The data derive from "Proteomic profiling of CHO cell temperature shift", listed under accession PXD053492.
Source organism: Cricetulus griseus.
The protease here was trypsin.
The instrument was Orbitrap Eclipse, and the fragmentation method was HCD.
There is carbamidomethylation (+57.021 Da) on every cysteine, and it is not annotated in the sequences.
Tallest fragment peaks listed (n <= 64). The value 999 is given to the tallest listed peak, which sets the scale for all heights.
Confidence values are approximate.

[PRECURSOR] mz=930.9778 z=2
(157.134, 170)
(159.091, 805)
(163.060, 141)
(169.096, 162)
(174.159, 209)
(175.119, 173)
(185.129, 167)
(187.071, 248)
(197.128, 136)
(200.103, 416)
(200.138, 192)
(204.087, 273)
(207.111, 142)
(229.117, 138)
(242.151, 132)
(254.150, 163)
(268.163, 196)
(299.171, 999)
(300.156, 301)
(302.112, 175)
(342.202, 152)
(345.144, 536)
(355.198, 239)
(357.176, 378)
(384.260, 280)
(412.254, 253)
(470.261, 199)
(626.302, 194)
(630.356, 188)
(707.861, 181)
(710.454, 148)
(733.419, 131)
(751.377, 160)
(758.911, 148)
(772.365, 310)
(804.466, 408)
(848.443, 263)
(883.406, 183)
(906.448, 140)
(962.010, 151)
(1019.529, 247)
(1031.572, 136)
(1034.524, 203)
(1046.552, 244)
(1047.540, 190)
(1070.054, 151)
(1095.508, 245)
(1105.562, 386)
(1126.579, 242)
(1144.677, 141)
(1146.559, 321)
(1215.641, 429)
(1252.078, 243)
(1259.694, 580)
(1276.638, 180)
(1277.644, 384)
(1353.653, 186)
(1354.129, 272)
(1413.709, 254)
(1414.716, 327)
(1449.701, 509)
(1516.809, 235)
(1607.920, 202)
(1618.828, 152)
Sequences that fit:
  LANLPEKPPAIDWAYY | very high, 99%
PTMs: none | Formula: C90H129N19O24 | Explained intensity: 37% | Bonds covered: 8 of 15 | Protein: ATP synthase peripheral stalk subunit d, mitochondrial (Atp5pd, G3GTF9) | Observed mass: 1859.941 Da | Specificity: one end was not made by the enzyme | Stretches of unproven order: L1-A2, P5-K7, P8-A10, W13-A14
Labelled peaks:
(157.134, 170) <a2>
(159.091, 805) <imm W>
(163.060, 141) <unknown>
(169.096, 162) <unknown>
(174.159, 209) <unknown>
(175.119, 173) <unknown>
(185.129, 167) <b2>
(187.071, 248) <unknown>
(197.128, 136) <unknown>
(200.103, 416) <unknown>
(200.138, 192) <unknown>
(204.087, 273) <unknown>
(207.111, 142) <unknown>
(229.117, 138) <unknown>
(242.151, 132) <unknown>
(254.150, 163) <unknown>
(268.163, 196) <unknown>
(299.171, 999) <b3>
(300.156, 301) <internal AID>
(302.112, 175) <unknown>
(342.202, 152) <unknown>
(345.144, 536) <y2>
(355.198, 239) <internal PEK>
(357.176, 378) <unknown>
(384.260, 280) <a4>
(412.254, 253) <b4>
(470.261, 199) <unknown>
(626.302, 194) <unknown>
(630.356, 188) <b12^2+>
(707.861, 181) <unknown>
(710.454, 148) <unknown>
(733.419, 131) <unknown>
(751.377, 160) <unknown>
(758.911, 148) <b14^2+>
(772.365, 310) <unknown>
(804.466, 408) <unknown>
(848.443, 263) <unknown>
(883.406, 183) <y7-H2O>
(906.448, 140) <unknown>
(962.010, 151) <unknown>
(1019.529, 247) <unknown>
(1031.572, 136) <b10>
(1034.524, 203) <unknown>
(1046.552, 244) <unknown>
(1047.540, 190) <unknown>
(1070.054, 151) <unknown>
(1095.508, 245) <y9>
(1105.562, 386) <unknown>
(1126.579, 242) <unknown>
(1144.677, 141) <b11>
(1146.559, 321) <unknown>
(1215.641, 429) <unknown>
(1252.078, 243) <unknown>
(1259.694, 580) <b12>
(1276.638, 180) <unknown>
(1277.644, 384) <unknown>
(1353.653, 186) <unknown>
(1354.129, 272) <unknown>
(1413.709, 254) <unknown>
(1414.716, 327) <unknown>
(1449.701, 509) <y12>
(1516.809, 235) <b14>
(1607.920, 202) <unknown>
(1618.828, 152) <unknown>